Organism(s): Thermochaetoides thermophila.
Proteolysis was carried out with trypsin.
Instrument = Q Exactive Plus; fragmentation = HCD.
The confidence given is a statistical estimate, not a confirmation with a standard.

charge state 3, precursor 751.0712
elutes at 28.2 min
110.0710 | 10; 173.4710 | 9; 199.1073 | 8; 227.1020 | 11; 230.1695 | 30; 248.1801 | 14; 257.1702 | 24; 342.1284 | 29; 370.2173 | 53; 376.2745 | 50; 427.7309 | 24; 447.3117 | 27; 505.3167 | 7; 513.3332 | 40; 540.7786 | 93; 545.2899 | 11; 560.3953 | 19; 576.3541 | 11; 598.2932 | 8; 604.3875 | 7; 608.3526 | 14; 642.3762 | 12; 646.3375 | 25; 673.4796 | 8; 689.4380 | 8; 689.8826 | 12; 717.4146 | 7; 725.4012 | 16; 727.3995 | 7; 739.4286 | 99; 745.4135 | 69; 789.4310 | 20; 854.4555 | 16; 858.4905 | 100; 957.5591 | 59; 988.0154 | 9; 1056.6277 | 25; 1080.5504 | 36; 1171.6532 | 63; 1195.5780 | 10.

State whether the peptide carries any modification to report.
Yes. On the peptide: a TMT 6/10/11-plex tag on the N-terminus and a TMT 6/10/11-plex tag on K15.

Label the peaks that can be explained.
mz,ion
376.2745,y1
513.3332,y2
257.1702,y2++
642.3762,y3
739.4286,y4
370.2173,y4++
854.4555,y5
427.7309,y5++
1080.5504,y7
540.7786,y7++
1195.5780,y8
598.2932,y8++
545.2899,b2
646.3375,b3
745.4135,b4
858.4905,b5
957.5591,b6
1056.6277,b7
1171.6532,b8
727.3995,b4-H2O
717.4146,a4
199.1073,int. PE-CO
227.1020,int. PE
342.1284,int. DPE
110.0710,imm. H
230.1695,cleaved tag

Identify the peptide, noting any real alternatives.
1) [TMT6plex]-WETVLVVDPEDPEHK[TMT6plex], near certain

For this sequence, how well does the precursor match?
The expected m/z is 751.0719, making the error -0.9 ppm.

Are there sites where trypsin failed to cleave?
No, none.